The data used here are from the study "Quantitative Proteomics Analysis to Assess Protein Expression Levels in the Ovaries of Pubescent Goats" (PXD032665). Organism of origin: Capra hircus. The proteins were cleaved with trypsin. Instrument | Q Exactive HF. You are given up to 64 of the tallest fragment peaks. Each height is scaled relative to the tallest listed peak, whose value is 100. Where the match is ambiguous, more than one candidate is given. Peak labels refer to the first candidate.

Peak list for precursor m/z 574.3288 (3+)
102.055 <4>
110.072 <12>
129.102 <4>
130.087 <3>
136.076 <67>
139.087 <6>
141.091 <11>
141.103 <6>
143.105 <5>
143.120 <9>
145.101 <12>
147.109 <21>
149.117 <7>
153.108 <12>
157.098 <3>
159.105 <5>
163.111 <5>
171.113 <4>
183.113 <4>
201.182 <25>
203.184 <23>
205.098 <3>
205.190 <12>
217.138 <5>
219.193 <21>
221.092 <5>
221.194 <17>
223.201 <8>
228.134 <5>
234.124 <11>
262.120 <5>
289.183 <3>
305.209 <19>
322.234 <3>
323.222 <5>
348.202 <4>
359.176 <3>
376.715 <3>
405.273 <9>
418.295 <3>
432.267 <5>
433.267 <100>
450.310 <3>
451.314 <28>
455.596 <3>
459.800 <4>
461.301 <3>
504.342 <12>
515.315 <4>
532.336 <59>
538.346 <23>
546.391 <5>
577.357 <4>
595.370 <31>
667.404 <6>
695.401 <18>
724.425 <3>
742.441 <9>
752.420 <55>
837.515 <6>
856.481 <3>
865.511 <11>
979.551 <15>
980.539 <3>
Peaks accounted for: 136.08 is imm. Y; 171.11 is GL internal; 205.10 is FG internal; 221.09 is YG internal; 228.13 is LN internal; 234.12 is NF-28 internal; 262.12 is NF internal; 289.18 is y3-18^2; 305.21 is tag ion; 405.27 is a1; 433.27 is b1; 451.31 is y1; 504.34 is a2; 515.32 is b2-17; 532.34 is b2; 538.35 is y2; 577.36 is y3-18; 595.37 is y3; 667.40 is a3; 695.40 is b3; 724.43 is y4-18; 742.44 is y4; 752.42 is b4; 837.52 is a5; 856.48 is y5; 865.51 is b5; 979.55 is b6
Putative peptide: (itraq8)-QVYGLNFGSK(itraq8) (99%)
Modified residues: an iTRAQ 8-plex tag on the N-terminus and an iTRAQ 8-plex tag on K10
Precursor mass error: -7.2 ppm
Backbone bonds with an ion: 9 of 9
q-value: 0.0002
Neutral mass: 1719.965 Da
Stretches of unproven order: none